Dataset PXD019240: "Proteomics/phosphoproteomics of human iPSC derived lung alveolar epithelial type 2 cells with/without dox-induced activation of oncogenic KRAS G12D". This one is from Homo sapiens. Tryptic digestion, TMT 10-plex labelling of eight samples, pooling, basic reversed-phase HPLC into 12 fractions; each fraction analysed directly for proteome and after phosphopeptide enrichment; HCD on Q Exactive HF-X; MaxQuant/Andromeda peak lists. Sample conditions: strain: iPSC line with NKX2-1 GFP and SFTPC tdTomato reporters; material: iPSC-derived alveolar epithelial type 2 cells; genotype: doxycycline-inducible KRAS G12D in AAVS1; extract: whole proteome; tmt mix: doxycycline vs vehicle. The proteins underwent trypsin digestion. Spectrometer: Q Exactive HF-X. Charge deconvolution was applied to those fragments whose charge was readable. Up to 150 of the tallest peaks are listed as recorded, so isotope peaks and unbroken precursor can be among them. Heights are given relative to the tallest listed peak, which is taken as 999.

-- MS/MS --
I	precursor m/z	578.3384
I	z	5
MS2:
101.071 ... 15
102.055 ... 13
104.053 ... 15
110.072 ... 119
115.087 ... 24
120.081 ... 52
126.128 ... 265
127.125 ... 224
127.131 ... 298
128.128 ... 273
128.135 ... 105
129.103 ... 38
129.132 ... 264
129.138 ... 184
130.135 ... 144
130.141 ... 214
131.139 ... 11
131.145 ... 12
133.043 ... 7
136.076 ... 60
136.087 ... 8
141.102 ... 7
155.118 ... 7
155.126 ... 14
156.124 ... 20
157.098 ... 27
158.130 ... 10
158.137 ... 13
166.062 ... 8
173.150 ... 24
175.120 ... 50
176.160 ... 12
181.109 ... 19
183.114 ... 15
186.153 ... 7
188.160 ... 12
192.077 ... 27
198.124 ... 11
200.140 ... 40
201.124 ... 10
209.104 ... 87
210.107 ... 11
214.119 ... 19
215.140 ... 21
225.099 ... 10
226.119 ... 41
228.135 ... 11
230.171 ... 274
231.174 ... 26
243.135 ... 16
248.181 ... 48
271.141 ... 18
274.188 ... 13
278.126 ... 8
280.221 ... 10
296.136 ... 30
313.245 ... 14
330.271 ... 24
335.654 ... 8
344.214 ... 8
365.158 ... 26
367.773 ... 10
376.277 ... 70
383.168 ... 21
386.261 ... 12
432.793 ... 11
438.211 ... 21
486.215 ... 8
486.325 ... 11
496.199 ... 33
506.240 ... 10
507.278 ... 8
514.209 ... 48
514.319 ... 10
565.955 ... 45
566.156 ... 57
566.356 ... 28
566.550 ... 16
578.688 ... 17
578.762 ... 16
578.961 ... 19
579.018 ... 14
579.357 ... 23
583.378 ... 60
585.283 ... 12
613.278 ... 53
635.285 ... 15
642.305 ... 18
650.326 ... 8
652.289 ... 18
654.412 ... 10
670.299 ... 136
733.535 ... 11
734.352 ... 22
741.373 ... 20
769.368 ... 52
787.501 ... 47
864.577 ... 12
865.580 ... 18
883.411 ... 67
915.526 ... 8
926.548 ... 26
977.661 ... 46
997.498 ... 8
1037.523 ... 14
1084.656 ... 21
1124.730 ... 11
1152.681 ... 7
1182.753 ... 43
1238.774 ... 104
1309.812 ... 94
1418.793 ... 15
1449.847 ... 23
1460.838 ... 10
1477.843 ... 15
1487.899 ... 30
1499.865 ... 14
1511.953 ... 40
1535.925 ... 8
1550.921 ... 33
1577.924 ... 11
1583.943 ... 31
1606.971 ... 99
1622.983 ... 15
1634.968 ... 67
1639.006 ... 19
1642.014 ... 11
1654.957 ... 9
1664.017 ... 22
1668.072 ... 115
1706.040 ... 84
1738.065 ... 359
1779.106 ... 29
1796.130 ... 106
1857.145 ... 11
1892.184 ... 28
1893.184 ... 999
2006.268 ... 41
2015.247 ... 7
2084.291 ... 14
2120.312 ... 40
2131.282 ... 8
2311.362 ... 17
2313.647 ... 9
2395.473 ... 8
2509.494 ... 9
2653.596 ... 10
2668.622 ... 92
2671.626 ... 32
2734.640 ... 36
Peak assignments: 101.071 = imm Q | 104.053 = imm M | 110.072 = imm H | 120.081 = imm F | 126.128 = reporter | 127.125 = reporter | 127.131 = reporter | 128.128 = reporter | 128.135 = reporter | 129.132 = reporter | 129.138 = reporter | 130.135 = reporter | 130.141 = reporter | 131.139 = reporter | 131.145 = reporter | 181.109 = a2 | 209.104 = b2 | 210.107 = b2 13C | 230.171 = whole tag | 231.174 = whole tag 13C | 271.141 = internal GVN | 278.126 = b3-H2O | 296.136 = b3 | 335.654 = b7^2 | 365.158 = b4-H2O | 376.277 = y1 | 383.168 = b4 | 432.793 = y3^2 | 486.215 = a5 | 486.325 = internal K(tmt)AG | 496.199 = b5-H2O | 514.209 = b5 | 583.378 = internal PQK(tmt) | 585.283 = a6 | 613.278 = b6 | 642.305 = a7 | 652.289 = b7-H2O | 654.412 = internal PQK(tmt)A | 670.299 = b7 | 733.535 = y2 | 741.373 = a8 | 769.368 = b8 | 864.577 = y3 | 883.411 = b9 | 977.661 = y4 | 1124.730 = y5 | 1238.774 = y7 | 1309.812 = y8 | 1892.184 = y11
Call: AHSSMVGVNLPQK(tmt)AGGFLMK(tmt)K(tmt) [very high, 99%]
Molecular formula: C121[13C]12H222N31[15N]3O32S2
Theoretical neutral mass: 2886.6544 Da
Bonds covered: 16 of 20
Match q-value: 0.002
Protein match: Phosphoglycerate kinase 1 (PGK1, P00558)
Position in protein: 172-192